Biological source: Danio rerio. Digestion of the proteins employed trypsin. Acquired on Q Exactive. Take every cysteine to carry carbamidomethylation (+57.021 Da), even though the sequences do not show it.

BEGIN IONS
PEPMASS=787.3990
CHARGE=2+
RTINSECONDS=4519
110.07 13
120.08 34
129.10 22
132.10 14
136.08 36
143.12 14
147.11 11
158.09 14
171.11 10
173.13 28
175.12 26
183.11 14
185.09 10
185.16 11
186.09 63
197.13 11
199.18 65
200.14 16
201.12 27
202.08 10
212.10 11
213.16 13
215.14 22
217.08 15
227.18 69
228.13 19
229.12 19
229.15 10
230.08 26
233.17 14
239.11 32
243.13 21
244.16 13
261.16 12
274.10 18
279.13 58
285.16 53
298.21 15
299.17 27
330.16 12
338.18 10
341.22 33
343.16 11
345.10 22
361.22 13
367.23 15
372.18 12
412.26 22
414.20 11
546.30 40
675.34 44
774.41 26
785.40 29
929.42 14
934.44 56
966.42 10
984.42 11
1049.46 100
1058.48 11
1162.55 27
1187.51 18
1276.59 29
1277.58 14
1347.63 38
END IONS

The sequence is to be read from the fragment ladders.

Taking the precursor at m/z 787.3990 with its charge of 2+, we get a neutral mass of 1572.783 Da.

y series, C-terminal end first, starting from the mass of water plus a proton (19.018):
y1 175.12: +156.10 = R
y3 361.22: +186.10 = tentatively S + V, order unknown
y5 546.30: +185.08 = tentatively A + N, or G + Q, order unknown
y6 675.34: +129.04 = E
y7 774.41: +99.07 = V
y8 934.44: +160.03 = C(+57.02)
y9 1049.46: +115.02 = D
y10 1162.55: +113.09 = L/I
y11 1276.59: +114.04 = N
y12 1347.63: +71.04 = A
Interval from the last y ion to the full peptide (MH+): 226.16 = a gap consistent with L/I + L/I

Here is the b series, read from the N-terminus and starting from a proton (1.007):
b2 227.18: +226.17 = a gap consistent with L/I + L/I
b3 298.21: +71.03 = A
b4 412.26: +114.05 = N

These singly charged ions give only part of the sequence: (226.17 Da)ANLDCVE(185.08 Da)(186.10 Da)R. L is written for L/I.

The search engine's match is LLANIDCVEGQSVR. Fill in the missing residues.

226.17: LL, 226.168 by calculation
185.08: GQ, 185.080 by calculation
186.10: SV, 186.100 by calculation
Total: 1572.793 Da calculated, 1572.783 Da from the precursor.

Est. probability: 90%
Fragment annotation: {"158.09": "y1-NH3", "175.12": "y1", "199.18": "a2", "227.18": "b2", "298.21": "b3", "299.17": "LAN internal", "343.16": "NID internal", "361.22": "y3", "412.26": "b4", "414.20": "ANID internal", "546.30": "y5", "675.34": "y6", "774.41": "y7", "934.44": "y8", "1049.46": "y9", "1162.55": "y10", "1276.59": "y11", "1347.63": "y12"}